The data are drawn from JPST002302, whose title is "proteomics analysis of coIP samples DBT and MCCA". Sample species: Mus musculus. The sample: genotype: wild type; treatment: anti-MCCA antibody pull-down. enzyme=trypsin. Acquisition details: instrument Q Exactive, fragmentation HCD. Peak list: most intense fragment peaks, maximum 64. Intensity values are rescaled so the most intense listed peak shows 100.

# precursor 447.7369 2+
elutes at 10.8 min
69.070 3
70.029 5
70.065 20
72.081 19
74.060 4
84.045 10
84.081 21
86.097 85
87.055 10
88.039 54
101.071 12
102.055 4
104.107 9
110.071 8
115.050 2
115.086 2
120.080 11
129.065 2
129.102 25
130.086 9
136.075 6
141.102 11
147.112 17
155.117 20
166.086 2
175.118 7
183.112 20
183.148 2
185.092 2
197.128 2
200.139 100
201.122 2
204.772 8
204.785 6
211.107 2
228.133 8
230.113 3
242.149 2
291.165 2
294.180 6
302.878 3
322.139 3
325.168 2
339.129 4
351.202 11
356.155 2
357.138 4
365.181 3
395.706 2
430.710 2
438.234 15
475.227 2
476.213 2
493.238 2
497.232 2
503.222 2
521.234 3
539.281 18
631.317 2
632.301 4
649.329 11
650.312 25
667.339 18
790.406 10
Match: NIQTSGFK
P(correct): 0.99
Modifications: none; Theoretical neutral mass: 893.4607 Da; Cleavages seen: 6 of 7; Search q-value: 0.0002; Protein: Dystrophin (Dmd, P11531); Location: 586-593; Species: Mus musculus; Stretches of unproven order: N1-I2
Labelled peaks:
74.060  imm. T
84.045  imm. Q-NH3
84.081  imm. K-NH3
86.097  imm. L/I
87.055  a1+
101.071  imm. Q
120.080  imm. F
129.102  y1-H2O+
130.086  y1-NH3+
147.112  y1+
200.139  a2+
211.107  b2-NH3+
228.133  b2+
230.113  int QT
242.149  int IQ
294.180  y2+
325.168  y6-H2O++
351.202  y3+
438.234  y4+
539.281  y5+
649.329  y6-H2O+
650.312  y6-NH3+
667.339  y6+